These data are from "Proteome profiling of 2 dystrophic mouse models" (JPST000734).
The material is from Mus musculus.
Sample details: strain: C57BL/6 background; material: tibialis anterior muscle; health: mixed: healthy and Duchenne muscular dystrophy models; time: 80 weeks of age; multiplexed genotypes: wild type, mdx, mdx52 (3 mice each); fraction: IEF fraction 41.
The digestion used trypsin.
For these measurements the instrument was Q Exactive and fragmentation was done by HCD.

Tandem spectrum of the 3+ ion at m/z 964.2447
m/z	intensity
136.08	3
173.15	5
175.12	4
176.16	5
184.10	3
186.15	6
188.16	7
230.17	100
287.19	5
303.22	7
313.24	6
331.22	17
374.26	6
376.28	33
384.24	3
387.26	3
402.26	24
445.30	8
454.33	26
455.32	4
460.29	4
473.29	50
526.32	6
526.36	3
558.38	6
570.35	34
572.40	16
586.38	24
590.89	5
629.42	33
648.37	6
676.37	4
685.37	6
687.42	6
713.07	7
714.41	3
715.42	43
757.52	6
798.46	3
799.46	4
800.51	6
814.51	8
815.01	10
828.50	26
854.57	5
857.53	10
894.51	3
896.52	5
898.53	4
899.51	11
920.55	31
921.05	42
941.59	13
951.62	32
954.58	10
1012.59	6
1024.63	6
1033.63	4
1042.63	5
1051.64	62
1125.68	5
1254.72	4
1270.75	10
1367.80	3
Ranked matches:
1. [TMT6plex]-TAAIEIITLDK[TMT6plex]PDPPK[Succinyl]GPVK[TMT6plex], probability 85%
2. something unlisted, probability 15%
Modified residues: a TMT 6/10/11-plex tag on the N-terminus, a TMT 6/10/11-plex tag on K11, succinylation on K16 and a TMT 6/10/11-plex tag on K20
Theoretical neutral mass: 2889.7035 Da
Error: +3.0 ppm
Matched intensity: 77%
Backbone bonds with an ion: 16 of 19
Measured neutral mass: 2889.712 Da
Peak annotations: 230.17 -> whole tag | 303.22 -> a1 | 331.22 -> b1 | 374.26 -> a2 | 376.28 -> y1 | 384.24 -> b2-18 | 402.26 -> b2 | 445.30 -> a3 | 455.32 -> internal K[TMT6plex]P | 473.29 -> b3 | 526.32 -> y7^2+ | 558.38 -> a4 | 570.35 -> internal DK[TMT6plex]P | 572.40 -> y3 | 586.38 -> b4 | 629.42 -> y4 | 676.37 -> internal PPK[Succinyl]GPV | 685.37 -> internal DK[TMT6plex]PD | 687.42 -> a5 | 715.42 -> b5 | 800.51 -> a6 | 814.51 -> b11^2+ | 815.01 -> b11^2+ isotope | 828.50 -> b6 | 857.53 -> y5 | 920.55 -> b13^2+ | 921.05 -> b13^2+ isotope | 941.59 -> b7 | 954.58 -> y6 | 1024.63 -> b8-18 | 1042.63 -> b8 | 1051.64 -> y7 | 1270.75 -> b10